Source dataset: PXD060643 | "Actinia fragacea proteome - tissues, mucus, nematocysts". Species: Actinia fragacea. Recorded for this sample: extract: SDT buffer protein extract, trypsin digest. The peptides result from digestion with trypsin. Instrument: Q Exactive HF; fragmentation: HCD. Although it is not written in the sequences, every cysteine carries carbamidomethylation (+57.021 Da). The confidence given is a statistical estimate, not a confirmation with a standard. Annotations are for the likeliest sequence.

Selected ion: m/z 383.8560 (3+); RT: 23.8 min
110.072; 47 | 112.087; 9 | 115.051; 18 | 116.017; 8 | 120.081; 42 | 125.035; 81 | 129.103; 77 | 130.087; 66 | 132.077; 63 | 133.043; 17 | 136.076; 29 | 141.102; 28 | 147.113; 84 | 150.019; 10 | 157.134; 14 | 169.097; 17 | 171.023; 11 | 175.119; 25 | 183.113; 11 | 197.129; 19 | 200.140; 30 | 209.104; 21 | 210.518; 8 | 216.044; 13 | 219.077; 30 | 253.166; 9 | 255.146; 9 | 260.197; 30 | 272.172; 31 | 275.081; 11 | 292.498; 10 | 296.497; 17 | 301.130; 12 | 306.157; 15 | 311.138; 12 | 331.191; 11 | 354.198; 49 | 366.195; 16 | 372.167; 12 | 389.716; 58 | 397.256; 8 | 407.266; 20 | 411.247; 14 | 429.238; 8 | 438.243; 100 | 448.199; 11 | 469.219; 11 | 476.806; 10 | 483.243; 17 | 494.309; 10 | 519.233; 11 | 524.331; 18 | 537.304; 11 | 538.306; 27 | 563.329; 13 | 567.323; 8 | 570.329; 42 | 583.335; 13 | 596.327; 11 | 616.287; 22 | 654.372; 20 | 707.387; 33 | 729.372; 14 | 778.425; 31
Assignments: 147.113 (y1 +K); 260.197 (y2 +L); 407.266 (y3 +F); 570.329 (y4 +Y); 707.387 (y5 +H); 354.198 (y5++); 778.425 (y6 +A); 389.716 (y6++); 438.243 (y7++ +P); 292.498 (y7+++); 275.081 (b2 +NC); 129.103 (y1-H2O); 130.087 (y1-NH3); 141.102 (internal PA-CO); 169.097 (internal PA); 209.104 (internal AH); 301.130 (internal HY); 306.157 (internal PAH); 311.138 (internal YF); 372.167 (internal AHY); 448.199 (internal HYF); 469.219 (internal PAHY); 519.233 (internal AHYF); 616.287 (internal PAHYF); 729.372 (internal PAHYFL); 110.072 (H immonium); 120.081 (F immonium); 133.043 (C(cam) immonium); 136.076 (Y immonium)
Possible identities:
- NCPAHYFLK [almost certain, 99%]
Modifications: only the fixed ones
Formula: C53H76N14O13S
Monoisotopic mass: 1148.5437 Da
Backbone bonds with an ion: 7 of 8
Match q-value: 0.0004
Observed mass: 1148.546 Da